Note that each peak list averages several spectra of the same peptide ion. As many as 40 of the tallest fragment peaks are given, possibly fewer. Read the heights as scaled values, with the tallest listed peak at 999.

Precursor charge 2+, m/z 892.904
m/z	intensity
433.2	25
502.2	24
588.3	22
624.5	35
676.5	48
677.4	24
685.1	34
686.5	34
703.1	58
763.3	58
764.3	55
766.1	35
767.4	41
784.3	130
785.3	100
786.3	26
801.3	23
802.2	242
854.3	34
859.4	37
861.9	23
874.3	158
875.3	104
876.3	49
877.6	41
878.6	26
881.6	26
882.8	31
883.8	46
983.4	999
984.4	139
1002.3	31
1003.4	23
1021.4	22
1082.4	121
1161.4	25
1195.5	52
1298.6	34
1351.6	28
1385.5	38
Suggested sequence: VDGQSCLVPMMYQEGK
Reliability: fairly high
Other contenders: none
Chemical formula: C75H121N19O25S3
Matched intensity: 63%
Bonds covered: 6 of 15
Order taken from the database: V1-Q4, P9-M11, Y12-K16
Matched peaks:
- y8, 983.4
- y9, 1082.4
- y10, 1195.5
- y11, 1298.6
- y12, 1385.5
- b7, 703.1
- b8, 802.2
- b11, 1161.4
- b7-18, 685.1
- b8-18, 784.3
- a10, 1002.3
- precursor-18^2, 883.8
- y8 iso1, 984.4

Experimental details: Sample species: Rattus norvegicus. Fragmentation was done with CID. Fragment tolerance: 0.5 m/z.